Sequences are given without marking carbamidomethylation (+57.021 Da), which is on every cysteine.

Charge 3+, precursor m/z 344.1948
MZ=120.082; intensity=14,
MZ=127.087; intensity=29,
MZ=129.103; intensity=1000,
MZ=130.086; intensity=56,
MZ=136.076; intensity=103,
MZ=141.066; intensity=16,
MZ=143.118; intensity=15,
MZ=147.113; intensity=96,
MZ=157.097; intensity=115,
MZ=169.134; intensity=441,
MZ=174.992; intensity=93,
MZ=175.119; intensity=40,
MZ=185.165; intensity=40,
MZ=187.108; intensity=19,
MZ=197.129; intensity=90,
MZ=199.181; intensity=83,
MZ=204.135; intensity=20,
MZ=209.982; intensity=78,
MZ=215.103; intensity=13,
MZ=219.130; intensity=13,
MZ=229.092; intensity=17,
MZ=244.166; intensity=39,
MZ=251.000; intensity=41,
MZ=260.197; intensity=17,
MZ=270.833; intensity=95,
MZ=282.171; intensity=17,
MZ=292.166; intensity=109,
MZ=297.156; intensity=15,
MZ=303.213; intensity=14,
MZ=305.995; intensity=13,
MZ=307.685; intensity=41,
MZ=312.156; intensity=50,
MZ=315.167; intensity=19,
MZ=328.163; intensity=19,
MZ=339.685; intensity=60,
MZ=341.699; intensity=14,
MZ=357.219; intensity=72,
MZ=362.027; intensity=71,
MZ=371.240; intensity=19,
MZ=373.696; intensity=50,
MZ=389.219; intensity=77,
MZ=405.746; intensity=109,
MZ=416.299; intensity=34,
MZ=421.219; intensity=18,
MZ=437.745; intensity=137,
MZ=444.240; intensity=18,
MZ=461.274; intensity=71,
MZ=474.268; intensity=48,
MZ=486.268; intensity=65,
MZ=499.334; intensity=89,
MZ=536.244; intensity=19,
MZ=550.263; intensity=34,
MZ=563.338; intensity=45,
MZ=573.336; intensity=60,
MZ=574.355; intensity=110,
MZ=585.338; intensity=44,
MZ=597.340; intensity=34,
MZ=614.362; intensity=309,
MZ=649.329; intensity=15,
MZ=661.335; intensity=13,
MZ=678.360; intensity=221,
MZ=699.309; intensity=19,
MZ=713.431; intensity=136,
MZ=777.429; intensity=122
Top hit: GVPVDM[+15.9949]LRK [high]
Error: -1.5 ppm | Backbone bonds with an ion: 7 of 8 | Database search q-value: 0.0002 | Protein match: Fructose-1,6-bisphosphate aldolase (fba, Q188J1) | Location: 234-242 | Protein's organism: Clostridioides difficile | Measured neutral mass: 1029.563 Da
Peaks accounted for:
MZ=120.082; intensity=14; label=?,
MZ=127.087; intensity=29; label=?,
MZ=129.103; intensity=1000; label=a(2),
MZ=130.086; intensity=56; label=y(1)-NH3,
MZ=136.076; intensity=103; label=?,
MZ=141.066; intensity=16; label=?,
MZ=143.118; intensity=15; label=?,
MZ=147.113; intensity=96; label=y(1),
MZ=157.097; intensity=115; label=b(2),
MZ=169.134; intensity=441; label=internal-VP-CO,
MZ=174.992; intensity=93; label=?,
MZ=175.119; intensity=40; label=?,
MZ=185.165; intensity=40; label=?,
MZ=187.108; intensity=19; label=internal-VD-CO,
MZ=197.129; intensity=90; label=internal-VP,
MZ=199.181; intensity=83; label=?,
MZ=204.135; intensity=20; label=?,
MZ=209.982; intensity=78; label=?,
MZ=215.103; intensity=13; label=internal-VD,
MZ=219.130; intensity=13; label=?,
MZ=229.092; intensity=17; label=?,
MZ=244.166; intensity=39; label=?,
MZ=251.000; intensity=41; label=?,
MZ=260.197; intensity=17; label=?,
MZ=270.833; intensity=95; label=?,
MZ=282.171; intensity=17; label=y(4)^2,
MZ=292.166; intensity=109; label=y(7)^3,
MZ=297.156; intensity=15; label=?,
MZ=303.213; intensity=14; label=y(2),
MZ=305.995; intensity=13; label=?,
MZ=307.685; intensity=41; label=y(5)-CH4SO^2,
MZ=312.156; intensity=50; label=internal-PVD,
MZ=315.167; intensity=19; label=?,
MZ=328.163; intensity=19; label=?,
MZ=339.685; intensity=60; label=y(5)^2,
MZ=341.699; intensity=14; label=?,
MZ=357.219; intensity=72; label=y(6)-CH4SO^2,
MZ=362.027; intensity=71; label=?,
MZ=371.240; intensity=19; label=?,
MZ=373.696; intensity=50; label=?,
MZ=389.219; intensity=77; label=y(6)^2,
MZ=405.746; intensity=109; label=y(7)-CH4SO^2,
MZ=416.299; intensity=34; label=y(3),
MZ=421.219; intensity=18; label=?,
MZ=437.745; intensity=137; label=y(7)^2,
MZ=444.240; intensity=18; label=?,
MZ=461.274; intensity=71; label=?,
MZ=474.268; intensity=48; label=?,
MZ=486.268; intensity=65; label=?,
MZ=499.334; intensity=89; label=y(4)-CH4SO,
MZ=536.244; intensity=19; label=?,
MZ=550.263; intensity=34; label=?,
MZ=563.338; intensity=45; label=y(4),
MZ=573.336; intensity=60; label=?,
MZ=574.355; intensity=110; label=?,
MZ=585.338; intensity=44; label=?,
MZ=597.340; intensity=34; label=?,
MZ=614.362; intensity=309; label=y(5)-CH4SO,
MZ=649.329; intensity=15; label=?,
MZ=661.335; intensity=13; label=y(5)-NH3,
MZ=678.360; intensity=221; label=y(5),
MZ=699.309; intensity=19; label=?,
MZ=713.431; intensity=136; label=y(6)-CH4SO,
MZ=777.429; intensity=122; label=y(6)

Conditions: Organism: Clostridioides difficile 630. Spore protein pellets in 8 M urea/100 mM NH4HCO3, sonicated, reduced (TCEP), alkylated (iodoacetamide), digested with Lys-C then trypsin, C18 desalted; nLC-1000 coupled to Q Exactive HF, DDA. Proteins were subjected to digestion with trypsin. Instrument = Q Exactive HF; fragmentation = HCD.